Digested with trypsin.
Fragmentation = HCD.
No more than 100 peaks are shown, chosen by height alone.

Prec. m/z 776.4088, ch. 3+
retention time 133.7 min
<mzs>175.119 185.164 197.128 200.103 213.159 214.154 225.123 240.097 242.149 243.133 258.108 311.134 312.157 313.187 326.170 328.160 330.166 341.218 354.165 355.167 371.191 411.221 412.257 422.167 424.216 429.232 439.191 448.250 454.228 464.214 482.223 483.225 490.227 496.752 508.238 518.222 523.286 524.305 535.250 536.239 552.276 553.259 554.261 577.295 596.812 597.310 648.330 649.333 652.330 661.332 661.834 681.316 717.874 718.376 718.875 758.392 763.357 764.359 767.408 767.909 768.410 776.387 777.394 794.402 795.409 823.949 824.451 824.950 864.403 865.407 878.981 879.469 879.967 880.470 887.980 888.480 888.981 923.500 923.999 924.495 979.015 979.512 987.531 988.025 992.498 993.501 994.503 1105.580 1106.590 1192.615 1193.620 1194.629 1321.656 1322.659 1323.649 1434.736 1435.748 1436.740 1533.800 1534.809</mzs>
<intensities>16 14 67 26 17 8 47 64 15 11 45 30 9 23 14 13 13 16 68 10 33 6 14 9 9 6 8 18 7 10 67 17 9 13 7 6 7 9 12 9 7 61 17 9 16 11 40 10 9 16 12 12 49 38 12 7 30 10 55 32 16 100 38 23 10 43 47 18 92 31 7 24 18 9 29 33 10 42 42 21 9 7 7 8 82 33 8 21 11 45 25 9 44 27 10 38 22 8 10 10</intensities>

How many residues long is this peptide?
It contains 21 residues.

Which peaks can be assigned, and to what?
175.12 -> y_1, 448.25 -> y_4, 577.30 -> y_5, 648.33 -> y_6, 763.36 -> y_7, 864.40 -> y_8, 992.50 -> y_9, 496.75 -> y_9^2, 1105.58 -> y_10, 1192.62 -> y_11, 596.81 -> y_11^2, 1321.66 -> y_12, 661.33 -> y_12^2, 1434.74 -> y_13, 717.87 -> y_13^2, 1533.80 -> y_14, 767.41 -> y_14^2, 823.95 -> y_15^2, 887.98 -> y_16^2, 923.50 -> y_17^2, 987.53 -> y_18^2, 225.12 -> b_2, 354.17 -> b_3, 482.22 -> b_4, 553.26 -> b_5, 681.32 -> b_6, 794.40 -> b_7, 652.33 -> y_12-18^2, 878.98 -> y_16-18^2, 879.47 -> y_16-17^2, 979.02 -> y_18-17^2, 464.21 -> b_4-18, 535.25 -> b_5-18, 536.24 -> b_5-17, 197.13 -> a_2, 326.17 -> a_3, 454.23 -> a_4, 185.16 -> int. LV-28, 200.10 -> int. QA, 213.16 -> int. LV, 214.15 -> int. QL-28, 240.10 -> int. EQ-18, 242.15 -> int. QL, 243.13 -> int. LE, 258.11 -> int. EQ, 312.16 -> int. IES-18, 313.19 -> int. AQL, 328.16 -> int. QAQ, 330.17 -> int. IES, 341.22 -> int. QLV, 371.19 -> int. LEQ, 412.26 -> int. AQLV, 429.23 -> int. VIES, 355.17 -> b_3+i, 483.23 -> b_4+i, 554.26 -> b_5+i, 597.31 -> y_11^2+i, 649.33 -> y_6+i, 661.83 -> y_12^2+i, 718.38 -> y_13^2+i, 718.88 -> y_13^2+2i, 764.36 -> y_7+i, 767.91 -> y_14^2+i, 768.41 -> y_14^2+2i, 795.41 -> b_7+i, 824.45 -> y_15^2+i, 824.95 -> y_15^2+2i, 865.41 -> y_8+i, 879.97 -> y_16-17^2+i, 880.47 -> y_16-17^2+2i, 888.48 -> y_16^2+i, 888.98 -> y_16^2+2i, 924.00 -> y_17^2+i, 924.50 -> y_17^2+2i, 979.51 -> y_18-17^2+i, 988.03 -> y_18^2+i, 993.50 -> y_9+i, 994.50 -> y_9+2i, 1106.59 -> y_10+i, 1193.62 -> y_11+i, 1194.63 -> y_11+2i, 1322.66 -> y_12+i, 1435.75 -> y_13+i, 1436.74 -> y_13+2i, 1534.81 -> y_14+i

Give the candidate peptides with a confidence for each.
[Gln->pyro-Glu]-QLEQAQLVIESIKTDAETTAR
Assignment confidence: 99%

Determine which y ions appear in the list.
y1, y4, y5, y6, y7, y8, y9, y10, y11, y12, y13, y14, y15, y16, y17 and y18.

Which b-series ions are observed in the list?
b2, b3, b4, b5, b6 and b7.

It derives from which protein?
ATP synthase CF0 B subunit (atpF, G9FIC4, Phaeocystis antarctica), residues 81 to 101; the same sequence is also encoded elsewhere (other genes: 1).